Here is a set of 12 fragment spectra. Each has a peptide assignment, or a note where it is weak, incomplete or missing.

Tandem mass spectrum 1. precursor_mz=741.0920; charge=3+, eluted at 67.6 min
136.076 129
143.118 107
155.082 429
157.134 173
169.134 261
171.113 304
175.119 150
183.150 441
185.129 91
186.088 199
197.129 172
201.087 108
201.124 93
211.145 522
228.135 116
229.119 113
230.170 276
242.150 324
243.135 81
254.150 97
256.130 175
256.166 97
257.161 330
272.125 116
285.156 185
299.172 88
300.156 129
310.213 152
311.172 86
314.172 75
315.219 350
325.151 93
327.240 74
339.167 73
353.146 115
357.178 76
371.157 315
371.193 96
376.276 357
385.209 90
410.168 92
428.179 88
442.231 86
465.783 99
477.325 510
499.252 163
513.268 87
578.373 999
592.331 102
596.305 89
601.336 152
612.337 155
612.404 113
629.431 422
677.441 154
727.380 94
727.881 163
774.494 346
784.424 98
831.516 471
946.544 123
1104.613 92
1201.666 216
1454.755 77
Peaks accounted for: 376.28 is y(1) +K(tmt) | 477.33 is y(2) +T | 578.37 is y(3) +T | 677.44 is y(4) +V | 774.49 is y(5) +P | 831.52 is y(6) +G | 946.54 is y(7) +D | 1104.61 is y(9) +GT | 1201.67 is y(10) +P | 601.34 is y(10) 2+ | 171.11 is b(2) +VA | 242.15 is b(3) +A | 612.34 is b(7) | 592.33 is y(10)-H2O 2+ | 143.12 is a(2) | 228.14 is int(AGV) | 254.15 is int(GVP) | 256.13 is int(PGT) | 256.17 is int(AAI) | 310.21 is int(VPI) | 314.17 is int(AIE) | 357.18 is int(EAGV) | 371.16 is int(PGTD) | 371.19 is int(IEAG) | 385.21 is int(AAIE) | 428.18 is int(PGTDG) | 230.17 is intact tag
Proposed sequence: VAAIEAGVPIVPGTDGPVTTK(tmt) (0.99)
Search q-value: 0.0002
Protein match: Pyruvate carboxylase (Pcb, Q0E9E2)

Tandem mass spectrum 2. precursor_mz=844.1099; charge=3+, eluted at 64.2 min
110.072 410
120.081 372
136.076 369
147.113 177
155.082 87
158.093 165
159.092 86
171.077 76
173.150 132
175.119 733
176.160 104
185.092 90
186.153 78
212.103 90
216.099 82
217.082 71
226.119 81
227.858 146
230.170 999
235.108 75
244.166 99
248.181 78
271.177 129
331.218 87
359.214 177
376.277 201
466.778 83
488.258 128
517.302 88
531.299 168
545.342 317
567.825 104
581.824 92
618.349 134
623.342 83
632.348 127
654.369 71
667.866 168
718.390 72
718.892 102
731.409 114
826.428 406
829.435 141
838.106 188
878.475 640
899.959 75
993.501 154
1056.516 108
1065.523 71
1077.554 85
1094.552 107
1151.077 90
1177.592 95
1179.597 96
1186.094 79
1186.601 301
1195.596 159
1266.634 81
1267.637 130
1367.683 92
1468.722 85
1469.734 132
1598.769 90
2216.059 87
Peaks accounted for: 175.12 is y(1) +R | 545.34 is y(5) | 731.41 is y(7) +GE | 878.48 is y(8) +F | 993.50 is y(9) +D | 1094.55 is y(10) +T | 1195.60 is y(11) +T | 1266.63 is y(12) +A | 1367.68 is y(13) +T | 1468.72 is y(14) +T | 359.21 is b(1) +(tmt)-E | 488.26 is b(2) +E | 466.78 is b(4) 2+ +SK(tmt) | 531.30 is b(5) 2+ +E | 581.82 is b(6) 2+ +T | 632.35 is b(7) 2+ +T | 667.87 is b(8) 2+ +A | 718.39 is b(9) 2+ +T | 826.43 is b(11) 2+ +TD | 899.96 is b(12) 2+ +F | 158.09 is y(1)-NH3 | 271.18 is y(2)-NH3 | 1177.59 is y(11)-H2O | 1077.55 is y(18)-NH3 2+ | 623.34 is b(7)-H2O 2+ | 1056.52 is b(16)-NH3 2+ | 331.22 is a(1) | 838.11 is precursor-NH3 3+ | 217.08 is int(ES) | 120.08 is immonium F | 230.17 is intact tag | 718.89 is b(9) 2+ M+1 | 1267.64 is y(12) M+1 | 1469.73 is y(14) M+1
Proposed sequence: (tmt)-EESK(tmt)ETTATTDFGEGSLLR via the M+1 peak (0.99)
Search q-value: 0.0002
Protein match: Heat shock protein 75 kDa, mitochondrial (Trap1, A1Z6L9)

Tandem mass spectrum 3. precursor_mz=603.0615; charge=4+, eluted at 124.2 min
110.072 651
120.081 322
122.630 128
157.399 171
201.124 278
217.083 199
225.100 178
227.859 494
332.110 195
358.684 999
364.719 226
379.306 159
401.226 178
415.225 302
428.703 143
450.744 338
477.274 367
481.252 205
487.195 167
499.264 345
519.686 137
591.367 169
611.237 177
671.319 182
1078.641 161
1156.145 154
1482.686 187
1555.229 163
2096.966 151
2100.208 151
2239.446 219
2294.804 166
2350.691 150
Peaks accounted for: 591.37 is y(4) | 364.72 is y(5) 2+ +H | 477.27 is y(7) 2+ +PQ | 225.10 is b(2) +SH | 487.20 is b(4) +FD | 671.32 is b(6) +LA | 332.11 is int(TDD) | 110.07 is immonium H | 120.08 is immonium F
Proposed sequence: SHFDLAIEVTDDLPQHGTGK(tmt) (0.90)
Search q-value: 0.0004
Protein match: GM14349p (anon-WO0153538.36, Q9VAC1)

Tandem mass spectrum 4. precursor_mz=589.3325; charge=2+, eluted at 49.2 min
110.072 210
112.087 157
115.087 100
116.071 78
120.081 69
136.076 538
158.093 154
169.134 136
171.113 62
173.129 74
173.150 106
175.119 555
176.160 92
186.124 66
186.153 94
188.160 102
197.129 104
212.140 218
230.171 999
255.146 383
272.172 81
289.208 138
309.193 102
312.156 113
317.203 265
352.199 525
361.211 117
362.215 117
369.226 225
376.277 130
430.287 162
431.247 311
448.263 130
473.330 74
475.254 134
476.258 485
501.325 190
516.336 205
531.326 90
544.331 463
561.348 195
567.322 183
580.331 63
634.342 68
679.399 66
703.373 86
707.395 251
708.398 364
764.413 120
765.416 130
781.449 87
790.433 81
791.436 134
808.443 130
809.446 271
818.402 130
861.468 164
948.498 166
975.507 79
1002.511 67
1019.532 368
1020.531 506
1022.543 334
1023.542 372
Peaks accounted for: 175.12 is y(1) +R | 272.17 is y(2) +P | 369.23 is y(3) +P | 317.20 is b(1) +(tmt)-S | 431.25 is b(2) +N | 544.33 is b(3) +I | 707.40 is b(4) +Y | 808.44 is b(5) +T | 158.09 is y(1)-NH3 | 255.15 is y(2)-NH3 | 352.20 is y(3)-NH3 | 790.43 is b(5)-H2O | 289.21 is a(1) | 516.34 is a(3) | 679.40 is a(4) | 475.25 is int(IYTP) | 112.09 is immonium R-NH3 | 136.08 is immonium Y | 230.17 is intact tag | 708.40 is b(4) M+1 | 791.44 is b(5)-H2O M+1 | 809.45 is b(5) M+1
Proposed sequence: (tmt)-SNIYTPPR via the M+1 peak (0.99)
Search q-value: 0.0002
Protein match: GEO07195p1 (Dmel\CG13117, Q9VL93)

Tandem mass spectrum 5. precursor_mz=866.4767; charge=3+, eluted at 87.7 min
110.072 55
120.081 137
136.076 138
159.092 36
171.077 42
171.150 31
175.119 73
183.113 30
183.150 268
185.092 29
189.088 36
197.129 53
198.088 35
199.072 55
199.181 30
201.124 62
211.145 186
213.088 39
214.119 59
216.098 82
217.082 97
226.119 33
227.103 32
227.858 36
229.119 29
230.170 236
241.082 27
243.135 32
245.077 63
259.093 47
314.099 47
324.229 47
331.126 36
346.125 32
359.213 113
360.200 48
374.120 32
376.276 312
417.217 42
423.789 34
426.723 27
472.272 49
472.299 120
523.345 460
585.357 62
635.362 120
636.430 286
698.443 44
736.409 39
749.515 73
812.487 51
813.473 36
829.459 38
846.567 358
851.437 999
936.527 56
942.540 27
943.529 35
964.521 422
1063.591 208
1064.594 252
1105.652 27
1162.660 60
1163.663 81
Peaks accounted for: 376.28 is y(1) +K(tmt) | 523.35 is y(2) +F | 636.43 is y(3) +L | 749.52 is y(4) +I | 846.57 is y(5) +P | 423.79 is y(5) 2+ | 359.21 is b(1) +(tmt)-E | 472.30 is b(2) +L | 635.36 is b(3) +Y | 736.41 is b(4) +T | 851.44 is b(5) +D | 964.52 is b(6) +I | 1063.59 is b(7) +V | 1162.66 is b(8) +V | 936.53 is a(6) | 183.15 is int(PI-CO) | 189.09 is int(TD-CO) | 198.09 is int(NT-H2O) | 199.07 is int(TD-H2O) | 201.12 is int(DI-CO) | 211.15 is int(PI) | 214.12 is int(VN) | 216.10 is int(NT) | 217.08 is int(TD) | 227.10 is int(EP) | 229.12 is int(DI) | 241.08 is int(EE-H2O) | 245.08 is int(DE) | 259.09 is int(EE) | 324.23 is int(PIL) | 331.13 is int(NTD) | 346.13 is int(TDE) | 374.12 is int(DEE) | 120.08 is immonium F | 136.08 is immonium Y | 230.17 is intact tag | 1064.59 is b(7) M+1 | 1163.66 is b(8) M+1
Proposed sequence: (tmt)-ELYTDIVVNTDEEPILFK(tmt) via the M+1 peak (0.98)
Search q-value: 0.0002
Protein match: Ubiquitin carboxyl-terminal hydrolase (Usp14, Q9VKZ8)

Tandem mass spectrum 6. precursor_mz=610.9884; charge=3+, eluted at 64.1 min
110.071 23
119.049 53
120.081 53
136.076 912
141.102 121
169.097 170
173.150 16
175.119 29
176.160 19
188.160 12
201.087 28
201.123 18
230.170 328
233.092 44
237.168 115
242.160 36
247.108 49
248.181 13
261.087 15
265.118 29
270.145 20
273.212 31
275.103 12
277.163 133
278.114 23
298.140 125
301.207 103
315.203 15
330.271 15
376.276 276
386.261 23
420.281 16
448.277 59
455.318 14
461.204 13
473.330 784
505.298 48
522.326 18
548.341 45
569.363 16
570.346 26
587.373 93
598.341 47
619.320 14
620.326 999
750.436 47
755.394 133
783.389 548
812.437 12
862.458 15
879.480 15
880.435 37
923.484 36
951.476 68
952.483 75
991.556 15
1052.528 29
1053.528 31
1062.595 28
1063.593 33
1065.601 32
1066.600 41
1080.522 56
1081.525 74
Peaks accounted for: 376.28 is y(1) +K(tmt) | 473.33 is y(2) +P | 237.17 is y(2) 2+ | 587.37 is y(3) +N | 750.44 is y(4) +Y | 879.48 is y(5) +E | 301.21 is b(1) +(tmt)-A | 448.28 is b(2) +F | 505.30 is b(3) +G | 620.33 is b(4) +D | 783.39 is b(5) +Y | 880.44 is b(6) +P | 951.48 is b(7) +A | 1080.52 is b(8) +E | 455.32 is y(2)-H2O | 569.36 is y(3)-H2O | 570.35 is y(3)-NH3 | 862.46 is y(5)-NH3 | 273.21 is a(1) | 420.28 is a(2) | 755.39 is a(5) | 923.48 is a(7) | 1052.53 is a(8) | 141.10 is int(PA-CO) | 169.10 is int(PA) | 201.09 is int(AE) | 278.11 is int(YN) | 298.14 is int(PAE) | 461.20 is int(YPAE) | 120.08 is immonium F | 136.08 is immonium Y | 230.17 is intact tag | 952.48 is b(7) M+1 | 1053.53 is a(8) M+1 | 1081.53 is b(8) M+1
Proposed sequence: (tmt)-AFGDYPAEYNPK(tmt) via the M+1 peak (0.99)
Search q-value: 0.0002

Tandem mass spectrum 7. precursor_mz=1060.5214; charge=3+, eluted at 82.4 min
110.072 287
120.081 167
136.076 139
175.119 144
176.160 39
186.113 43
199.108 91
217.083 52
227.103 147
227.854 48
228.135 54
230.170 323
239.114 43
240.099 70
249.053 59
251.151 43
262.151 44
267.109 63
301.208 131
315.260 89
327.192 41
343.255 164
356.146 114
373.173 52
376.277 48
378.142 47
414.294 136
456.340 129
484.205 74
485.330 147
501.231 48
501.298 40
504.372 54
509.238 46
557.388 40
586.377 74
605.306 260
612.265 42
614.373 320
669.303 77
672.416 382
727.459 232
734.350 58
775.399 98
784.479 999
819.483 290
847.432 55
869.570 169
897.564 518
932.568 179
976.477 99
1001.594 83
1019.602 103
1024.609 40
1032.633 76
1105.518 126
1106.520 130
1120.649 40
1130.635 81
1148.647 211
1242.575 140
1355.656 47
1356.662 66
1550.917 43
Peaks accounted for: 175.12 is y(1) +R | 262.15 is y(2) +S | 669.30 is y(5) +PYM(ox) | 343.26 is b(1) +(tmt)-I | 456.34 is b(2) +I | 557.39 is b(3) +T | 672.42 is b(4) +D | 819.48 is b(5) +F | 932.57 is b(6) +I | 1019.60 is b(7) +S | 1148.65 is b(8) +E | 605.31 is y(5)-CH4SO | 734.35 is y(6)-CH4SO | 847.43 is y(7)-CH4SO | 976.48 is y(8)-CH4SO | 1105.52 is y(9)-CH4SO | 1242.58 is y(10)-CH4SO | 1355.66 is y(11)-CH4SO | 1001.59 is b(7)-H2O | 1130.64 is b(8)-H2O | 315.26 is a(1) | 1120.65 is a(8) | 356.15 is int(EPE) | 484.21 is int(PEEQ) | 509.24 is int(LHEE) | 612.27 is int(PEEQQ) | 110.07 is immonium H | 120.08 is immonium F | 136.08 is immonium Y | 230.17 is intact tag | 1106.52 is y(9)-CH4SO M+1 | 1356.66 is y(11)-CH4SO M+1
Proposed sequence: (tmt)-IITDFISEPEEQQLHEEIEPYM(ox)SR via the M+1 peak (0.80) / (tmt)-IITDFISEPEEQQLHEEIEP(ox)YMSR via the M+1 peak (0.05)
The peaks do not settle the modification site.
Protein match: IP06473p (Dmel\CG14130, Q9VTP1)

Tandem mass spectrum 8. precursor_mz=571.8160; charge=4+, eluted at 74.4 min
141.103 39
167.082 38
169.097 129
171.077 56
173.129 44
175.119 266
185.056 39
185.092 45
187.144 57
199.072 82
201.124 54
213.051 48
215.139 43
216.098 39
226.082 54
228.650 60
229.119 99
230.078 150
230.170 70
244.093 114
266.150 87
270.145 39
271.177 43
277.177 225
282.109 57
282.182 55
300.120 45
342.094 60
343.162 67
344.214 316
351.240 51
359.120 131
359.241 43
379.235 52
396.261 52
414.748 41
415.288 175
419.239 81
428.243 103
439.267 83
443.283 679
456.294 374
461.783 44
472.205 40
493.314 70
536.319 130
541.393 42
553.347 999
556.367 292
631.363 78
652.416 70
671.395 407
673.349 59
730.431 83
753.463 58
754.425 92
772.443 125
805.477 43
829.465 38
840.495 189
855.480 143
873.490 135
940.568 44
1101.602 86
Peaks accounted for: 175.12 is y(1) +R | 359.24 is y(3) +AI | 456.29 is y(4) +P | 228.65 is y(4) 2+ | 553.35 is y(5) +P | 277.18 is y(5) 2+ | 652.42 is y(6) +V | 753.46 is y(7) +T | 840.50 is y(8) +S | 344.21 is b(1) +(tmt)-N | 443.28 is b(2) +V | 556.37 is b(3) +I | 671.40 is b(4) +D | 772.44 is b(5) +T | 873.49 is b(6) +T | 1101.60 is b(8) +LD | 271.18 is y(2)-NH3 | 439.27 is y(4)-NH3 | 536.32 is y(5)-NH3 | 754.43 is b(5)-H2O | 855.48 is b(6)-H2O | 415.29 is a(2) | 141.10 is int(PA-CO) | 169.10 is int(PA) | 173.13 is int(TV-CO) | 187.14 is int(TL-CO) | 201.12 is int(TV) | 215.14 is int(TL) | 216.10 is int(NE-CO) | 226.08 is int(NE-H2O) | 229.12 is int(ID) | 230.08 is int(DN) | 244.09 is int(NE) | 266.15 is int(PPA) | 282.18 is int(PAI) | 343.16 is int(LDN) | 359.12 is int(DNE) | 379.24 is int(PPAI) | 472.21 is int(LDNE) | 230.17 is intact tag
Proposed sequence: (tmt)-NVIDTTLDNEVSTVPPAIR via the M+1 peak (0.99)
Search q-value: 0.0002
Protein match: Succinate dehydrogenase [ubiquinone] flavoprotein subunit, mitochondrial (SdhA, Q94523)

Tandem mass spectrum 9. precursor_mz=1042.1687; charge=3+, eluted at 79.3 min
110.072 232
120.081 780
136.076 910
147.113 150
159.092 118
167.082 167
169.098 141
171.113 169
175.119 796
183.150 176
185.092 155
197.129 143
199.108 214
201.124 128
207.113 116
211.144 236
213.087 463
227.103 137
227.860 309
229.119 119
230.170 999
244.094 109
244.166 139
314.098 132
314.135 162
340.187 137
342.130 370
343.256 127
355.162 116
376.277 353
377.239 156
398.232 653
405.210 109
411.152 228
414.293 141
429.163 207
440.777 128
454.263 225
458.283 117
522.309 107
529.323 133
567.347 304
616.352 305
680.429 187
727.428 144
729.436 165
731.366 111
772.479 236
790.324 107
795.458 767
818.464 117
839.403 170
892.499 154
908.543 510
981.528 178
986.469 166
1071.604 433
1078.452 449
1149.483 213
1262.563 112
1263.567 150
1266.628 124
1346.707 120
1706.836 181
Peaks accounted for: 175.12 is y(1) +R | 405.21 is y(3) +TE | 1078.45 is y(9) | 1149.48 is y(10) +A | 1262.56 is y(11) +L | 454.26 is b(2) +(tmt)-SH | 567.35 is b(3) +L | 680.43 is b(4) +L | 795.46 is b(5) +D | 398.23 is b(5) 2+ | 908.54 is b(6) +L | 1071.60 is b(7) +Y | 169.10 is int(AP) | 171.11 is int(PT-CO) | 185.09 is int(PD-CO) | 199.11 is int(PT) | 201.12 is int(LD-CO) | 213.09 is int(PD) | 229.12 is int(LD) | 342.13 is int(PDE) | 429.16 is int(PDES) | 110.07 is immonium H | 120.08 is immonium F | 136.08 is immonium Y | 230.17 is intact tag | 1263.57 is y(11) M+1
Proposed sequence: (tmt)-SHLLDLYPDESFVDLAPTC(cam)GEETER via the M+2 peak (0.90)
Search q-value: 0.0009

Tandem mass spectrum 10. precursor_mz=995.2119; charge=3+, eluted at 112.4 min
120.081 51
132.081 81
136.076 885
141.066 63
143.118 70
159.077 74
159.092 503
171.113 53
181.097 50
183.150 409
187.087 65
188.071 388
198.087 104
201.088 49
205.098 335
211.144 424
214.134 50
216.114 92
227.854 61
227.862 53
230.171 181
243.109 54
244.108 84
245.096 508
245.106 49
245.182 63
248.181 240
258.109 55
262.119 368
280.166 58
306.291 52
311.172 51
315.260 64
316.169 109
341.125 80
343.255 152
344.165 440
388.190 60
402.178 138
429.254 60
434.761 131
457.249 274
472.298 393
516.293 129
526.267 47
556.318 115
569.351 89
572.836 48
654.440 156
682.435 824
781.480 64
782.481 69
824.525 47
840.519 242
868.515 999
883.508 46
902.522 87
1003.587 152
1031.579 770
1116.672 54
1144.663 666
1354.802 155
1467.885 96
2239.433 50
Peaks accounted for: 205.10 is y(1) +W | 262.12 is y(2) +G | 343.26 is b(1) +(tmt)-I | 472.30 is b(2) +E | 569.35 is b(3) +P | 682.44 is b(4) +L | 868.52 is b(5) +W | 1031.58 is b(6) +Y | 1144.66 is b(7) +L | 1354.80 is b(9) +PI | 1467.89 is b(10) +I | 187.09 is y(1)-H2O | 244.11 is y(2)-H2O | 402.18 is y(4)-H2O | 315.26 is a(1) | 654.44 is a(4) | 840.52 is a(5) | 1003.59 is a(6) | 1116.67 is a(7) | 141.07 is int(GT-H2O) | 143.12 is int(GI-CO) | 159.08 is int(GT) | 171.11 is int(GI) | 183.15 is int(PL-CO) | 201.09 is int(AE) | 211.14 is int(PL) | 243.11 is int(NGA) | 245.10 is int(PM(ox)) | 258.11 is int(GAE) | 344.17 is int(PM(ox)V) | 457.25 is int(IPM(ox)V) | 526.27 is int(EPLW) | 556.32 is int(PM(ox)VLV) | 136.08 is immonium Y | 159.09 is immonium W | 230.17 is intact tag
Proposed sequence: (tmt)-IEPLWYLPIIPM(ox)VLVNGAEGIGTGW (0.80) / (tmt)-IEPLWYLPIIP(ox)MVLVNGAEGIGTGW (0.10)
The peaks do not settle the modification site.
Protein match: DNA topoisomerase 2 (Top2, P15348)

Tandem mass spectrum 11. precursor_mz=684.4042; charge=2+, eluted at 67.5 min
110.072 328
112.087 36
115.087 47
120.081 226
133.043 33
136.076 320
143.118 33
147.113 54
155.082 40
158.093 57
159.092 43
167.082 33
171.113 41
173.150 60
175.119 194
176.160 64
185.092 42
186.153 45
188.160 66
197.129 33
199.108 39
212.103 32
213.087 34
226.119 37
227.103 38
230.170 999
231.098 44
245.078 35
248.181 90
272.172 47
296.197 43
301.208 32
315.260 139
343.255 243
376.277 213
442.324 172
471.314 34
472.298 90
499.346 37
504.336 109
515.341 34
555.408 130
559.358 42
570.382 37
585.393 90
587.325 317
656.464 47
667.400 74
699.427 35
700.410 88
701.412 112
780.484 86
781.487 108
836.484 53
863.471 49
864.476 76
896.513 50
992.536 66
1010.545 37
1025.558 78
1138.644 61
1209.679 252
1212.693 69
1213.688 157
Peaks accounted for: 376.28 is y(1) +K(tmt) | 504.34 is y(2) +Q | 667.40 is y(3) +Y | 780.48 is y(4) +L | 343.26 is b(1) +(tmt)-L | 472.30 is b(2) +E | 587.33 is b(3) +D | 700.41 is b(4) +L | 863.47 is b(5) +Y | 315.26 is a(1) | 136.08 is immonium Y | 230.17 is intact tag | 701.41 is b(4) M+1 | 781.49 is y(4) M+1 | 864.48 is b(5) M+1
Proposed sequence: (tmt)-LEDLYQK(tmt) via the M+1 peak (0.99)
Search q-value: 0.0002
Protein match: Eukaryotic translation initiation factor 2 subunit 1 (eIF2alpha, P41374)

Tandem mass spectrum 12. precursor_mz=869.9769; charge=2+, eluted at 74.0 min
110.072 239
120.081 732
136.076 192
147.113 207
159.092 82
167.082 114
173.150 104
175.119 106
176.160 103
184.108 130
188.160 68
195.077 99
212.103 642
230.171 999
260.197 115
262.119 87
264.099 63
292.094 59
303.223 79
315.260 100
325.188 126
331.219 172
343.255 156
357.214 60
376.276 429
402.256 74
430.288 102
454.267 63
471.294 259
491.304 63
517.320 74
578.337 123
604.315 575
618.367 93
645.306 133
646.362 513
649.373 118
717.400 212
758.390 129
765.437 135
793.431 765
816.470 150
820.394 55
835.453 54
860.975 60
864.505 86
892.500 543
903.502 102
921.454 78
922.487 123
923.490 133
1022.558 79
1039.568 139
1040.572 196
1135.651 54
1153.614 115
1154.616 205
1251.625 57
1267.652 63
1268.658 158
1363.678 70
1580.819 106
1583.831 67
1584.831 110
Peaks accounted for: 376.28 is y(1) +K(tmt) | 491.30 is y(2) +D | 578.34 is y(3) +S | 649.37 is y(4) +A | 835.45 is y(5) +W | 922.49 is y(6) +S | 331.22 is b(1) +(tmt)-T | 402.26 is b(2) +A | 604.32 is b(4) +SD | 717.40 is b(5) +I | 816.47 is b(6) +V | 903.50 is b(7) +S | 303.22 is a(1) | 159.09 is immonium W | 230.17 is intact tag | 923.49 is y(6) M+1
Proposed sequence: (tmt)-TASDIVSWASDK(tmt) via the M+1 peak (0.99)
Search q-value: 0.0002
Protein match: Protein disulfide-isomerase A6 homolog (CaBP1, Q9V438)

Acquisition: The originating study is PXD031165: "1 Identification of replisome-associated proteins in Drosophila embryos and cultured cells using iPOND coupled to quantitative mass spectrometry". Species of origin: Drosophila melanogaster. Conditions of this sample: extract: iPOND streptavidin pull-down of EdU-labelled nascent chromatin; multiplexed conditions: EdU pulse and thymidine chase replicates. Cleaved with trypsin. Tandem mass spectra were obtained by HCD.